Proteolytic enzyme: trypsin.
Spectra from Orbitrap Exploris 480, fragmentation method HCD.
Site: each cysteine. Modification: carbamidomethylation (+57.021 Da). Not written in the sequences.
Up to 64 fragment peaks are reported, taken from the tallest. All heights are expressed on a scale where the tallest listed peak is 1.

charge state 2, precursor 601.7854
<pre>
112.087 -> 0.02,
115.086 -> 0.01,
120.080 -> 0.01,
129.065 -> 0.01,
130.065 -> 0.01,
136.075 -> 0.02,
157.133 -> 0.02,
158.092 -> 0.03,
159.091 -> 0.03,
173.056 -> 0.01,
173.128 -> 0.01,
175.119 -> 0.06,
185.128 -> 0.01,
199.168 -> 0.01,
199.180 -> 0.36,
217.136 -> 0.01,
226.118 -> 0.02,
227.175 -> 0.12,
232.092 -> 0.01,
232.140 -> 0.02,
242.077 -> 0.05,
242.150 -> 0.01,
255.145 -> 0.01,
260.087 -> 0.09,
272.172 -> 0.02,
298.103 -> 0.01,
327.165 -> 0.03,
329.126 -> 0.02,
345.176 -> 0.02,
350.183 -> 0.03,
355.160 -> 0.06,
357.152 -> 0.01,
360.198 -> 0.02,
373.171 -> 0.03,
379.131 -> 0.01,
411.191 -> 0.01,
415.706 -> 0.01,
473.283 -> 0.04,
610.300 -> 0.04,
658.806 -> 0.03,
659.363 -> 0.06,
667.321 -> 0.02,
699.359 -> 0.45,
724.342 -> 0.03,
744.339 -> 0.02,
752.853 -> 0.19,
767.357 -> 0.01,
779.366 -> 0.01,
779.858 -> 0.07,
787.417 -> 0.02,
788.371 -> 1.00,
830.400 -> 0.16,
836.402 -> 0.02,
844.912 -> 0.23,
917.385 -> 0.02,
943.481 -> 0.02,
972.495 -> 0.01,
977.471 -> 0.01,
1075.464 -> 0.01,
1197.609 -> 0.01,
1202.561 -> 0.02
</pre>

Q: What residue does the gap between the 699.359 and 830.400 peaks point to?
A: A gap of 131.041 fits methionine (M), residue mass 131.040.

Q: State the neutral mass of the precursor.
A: Result 1201.556 Da; calc: (m/z − 1.00728) × 2.

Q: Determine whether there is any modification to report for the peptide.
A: No modifications to list.

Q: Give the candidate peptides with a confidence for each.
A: DGSIMPACVPR (99%)

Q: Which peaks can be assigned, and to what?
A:
- 112.087: R-NH3 immonium
- 158.092: y1-NH3
- 173.056: b2
- 175.119: y1
- 232.092: a3
- 242.077: b3-H2O
- 255.145: y2-NH3
- 260.087: b3
- 272.172: y2
- 329.126: internal-PAC
- 345.176: a4
- 350.183: y6^2+
- 355.160: b4-H2O
- 373.171: b4
- 415.706: y7^2+
- 699.359: y6
- 830.400: y7
- 943.481: y8
- 1202.561: precursor

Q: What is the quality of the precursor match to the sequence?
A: m/z (calc) = 601.7865; error = -1.8 ppm.